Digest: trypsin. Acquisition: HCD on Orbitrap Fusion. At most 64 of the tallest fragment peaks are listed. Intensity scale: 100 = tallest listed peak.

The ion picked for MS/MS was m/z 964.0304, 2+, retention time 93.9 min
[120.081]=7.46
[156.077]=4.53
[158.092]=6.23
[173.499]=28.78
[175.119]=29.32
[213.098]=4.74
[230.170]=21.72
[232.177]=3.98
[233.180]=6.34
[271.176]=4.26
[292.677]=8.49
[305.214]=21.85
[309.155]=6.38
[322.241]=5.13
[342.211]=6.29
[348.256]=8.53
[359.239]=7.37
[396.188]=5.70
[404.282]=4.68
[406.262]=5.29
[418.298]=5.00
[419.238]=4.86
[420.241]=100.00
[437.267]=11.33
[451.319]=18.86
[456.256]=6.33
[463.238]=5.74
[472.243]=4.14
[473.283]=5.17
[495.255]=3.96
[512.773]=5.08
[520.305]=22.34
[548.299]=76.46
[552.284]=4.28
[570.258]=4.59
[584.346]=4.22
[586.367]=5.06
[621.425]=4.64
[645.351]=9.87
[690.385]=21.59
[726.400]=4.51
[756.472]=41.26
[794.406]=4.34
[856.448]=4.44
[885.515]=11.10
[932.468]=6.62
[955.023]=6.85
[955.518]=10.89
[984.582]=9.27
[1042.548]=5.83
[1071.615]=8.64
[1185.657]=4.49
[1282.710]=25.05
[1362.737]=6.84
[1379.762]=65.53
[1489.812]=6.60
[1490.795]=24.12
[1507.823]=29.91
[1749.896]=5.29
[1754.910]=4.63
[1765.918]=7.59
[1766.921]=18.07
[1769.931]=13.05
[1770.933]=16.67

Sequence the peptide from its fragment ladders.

Precursor: m/z 964.0304; charge: 2+; neutral mass: 1926.046 Da.

Series: y; read from: C-terminus; start: water plus a proton (19.018):
y1 175.119: +156.101 = R
y3 359.239: +184.120 = a gap, perhaps A + L/I
y4 473.283: +114.044 = N
y5 586.367: +113.084 = L/I
y7 756.472: +170.105 = a gap, perhaps A + V, or G + L/I
y8 885.515: +129.043 = E
y9 984.582: +99.067 = V
y10 1071.615: +87.033 = S
y11 1185.657: +114.042 = N
y12 1282.710: +97.053 = P
y13 1379.762: +97.052 = P
y14 1507.823: +128.061 = Q
Beyond the last y ion, up to the whole peptide (MH+): 419.23 = D with the terminal +304.21

The b-ion series, read from the N-terminus, with a start of 1.007 (one proton):
b1 420.241: +419.234 = D with the terminal +304.21
b2 548.299: +128.058 = Q
b3 645.351: +97.052 = P
b5 856.448: +211.097 = a gap, perhaps N + P
b7 1042.548: +186.100 = a gap, perhaps S + V

Combined: (+304.21)-DQPPNSVE[170.105 Da]LN[184.120 Da]R. These steps give only the mass of each gap. Leu and Ile weigh the same, so both are written L.

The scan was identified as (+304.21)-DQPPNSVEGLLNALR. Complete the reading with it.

GL weighs 170.106, for the gap of 170.105.
AL weighs 184.121, for the gap of 184.120.
Calculated mass 1926.050 Da; observed 1926.046 Da.

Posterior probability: 0.99
What each peak is: y1-17 at 158.092 | y1 at 175.119 | y2-17 at 271.176 | cleaved tag at 305.214 | int(PPN) at 309.155 | y3-17 at 342.211 | y3 at 359.239 | int(PPNS) at 396.188 | b1 at 420.241 | y4-17 at 456.256 | y4 at 473.283 | int(PPNSV) at 495.255 | a2 at 520.305 | b2 at 548.299 | y5 at 586.367 | b3 at 645.351 | y13^2+ at 690.385 | y7 at 756.472 | b5 at 856.448 | y8 at 885.515 | precursor-18^2+ at 955.023 | precursor-17^2+ at 955.518 | y9 at 984.582 | b7 at 1042.548 | y10 at 1071.615 | y11 at 1185.657 | y12 at 1282.710 | y13-17 at 1362.737 | y13 at 1379.762 | y14-18 at 1489.812 | y14-17 at 1490.795 | y14 at 1507.823